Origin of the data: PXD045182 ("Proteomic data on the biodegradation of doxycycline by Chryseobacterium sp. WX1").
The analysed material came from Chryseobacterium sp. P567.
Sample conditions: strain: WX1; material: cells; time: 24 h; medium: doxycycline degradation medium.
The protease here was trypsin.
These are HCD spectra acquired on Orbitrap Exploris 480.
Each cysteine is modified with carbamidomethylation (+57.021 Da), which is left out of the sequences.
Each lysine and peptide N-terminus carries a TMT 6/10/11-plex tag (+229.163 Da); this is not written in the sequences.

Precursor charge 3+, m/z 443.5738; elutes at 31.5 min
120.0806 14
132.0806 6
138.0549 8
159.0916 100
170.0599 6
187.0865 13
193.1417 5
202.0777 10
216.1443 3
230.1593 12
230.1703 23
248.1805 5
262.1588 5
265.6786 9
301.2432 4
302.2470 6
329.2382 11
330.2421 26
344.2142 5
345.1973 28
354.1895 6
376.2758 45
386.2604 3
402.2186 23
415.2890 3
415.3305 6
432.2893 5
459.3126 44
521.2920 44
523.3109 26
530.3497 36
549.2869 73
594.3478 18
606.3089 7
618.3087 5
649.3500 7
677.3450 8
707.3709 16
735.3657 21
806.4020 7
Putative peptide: N(deam)GFWAM(ox)K (confidence 99%)
Formula: C56[13C]8H95N11[15N]2O15S
Calculated mass: 1327.7000 Da
Matched intensity: 76%
Bonds covered: 6 of 6
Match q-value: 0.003
Measured neutral mass: 1327.700 Da
Order not fixed by the main ion series: none
Peak annotations:
immonium W 159.0916
b3 549.2869
y1 376.2758
y2-CH4SO 459.3126
a3 521.2920
y3-CH4SO 530.3497
b1 345.1973
y2 523.3109
whole tag 230.1703
b2 402.2186
b4 735.3657
y3 594.3478
a4 707.3709
immonium F 120.0806
y2-CH4SO(2+) 230.1593
b5 806.4020
y2(2+) 262.1588